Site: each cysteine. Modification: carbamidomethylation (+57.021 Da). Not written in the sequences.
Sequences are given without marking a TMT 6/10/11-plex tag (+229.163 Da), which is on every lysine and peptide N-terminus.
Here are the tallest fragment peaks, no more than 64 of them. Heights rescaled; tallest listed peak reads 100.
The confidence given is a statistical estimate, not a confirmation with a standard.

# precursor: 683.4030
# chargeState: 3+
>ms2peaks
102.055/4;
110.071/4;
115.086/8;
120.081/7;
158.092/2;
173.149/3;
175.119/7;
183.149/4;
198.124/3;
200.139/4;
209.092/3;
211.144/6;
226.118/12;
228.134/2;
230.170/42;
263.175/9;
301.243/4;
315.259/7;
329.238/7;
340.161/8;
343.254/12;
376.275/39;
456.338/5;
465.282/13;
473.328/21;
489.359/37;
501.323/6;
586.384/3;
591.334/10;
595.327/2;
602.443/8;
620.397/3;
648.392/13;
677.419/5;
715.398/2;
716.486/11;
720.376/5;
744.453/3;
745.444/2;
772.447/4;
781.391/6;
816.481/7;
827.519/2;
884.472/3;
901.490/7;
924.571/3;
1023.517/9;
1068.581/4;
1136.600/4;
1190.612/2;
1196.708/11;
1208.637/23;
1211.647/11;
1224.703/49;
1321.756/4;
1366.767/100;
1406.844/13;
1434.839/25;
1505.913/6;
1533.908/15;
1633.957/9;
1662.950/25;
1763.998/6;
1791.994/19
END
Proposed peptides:
1. SIAFPAIGTGNLGFPK	good
Modifications: only the fixed ones | Calculated mass: 2047.1872 Da | Error: -0.0 ppm | Bonds covered: 8 of 15 | Neutral mass: 2047.187 Da
Peak identities:
376.275: y1
473.328: y2
620.397: y3
677.419: y4
501.323: b3
648.392: b4
745.444: b5
816.481: b6
120.081: immonium F
230.170: intact tag

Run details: Sampled organism(s): Homo sapiens. The sample: material: esophageal biopsy; multiplexed: Barrett's esophagus, paired adjacent normal and non-Barrett's control biopsies. Digestion protease: trypsin. Source instrument: Q Exactive HF-X. Where isotope peaks gave a fragment's charge, it was converted to its singly charged m/z.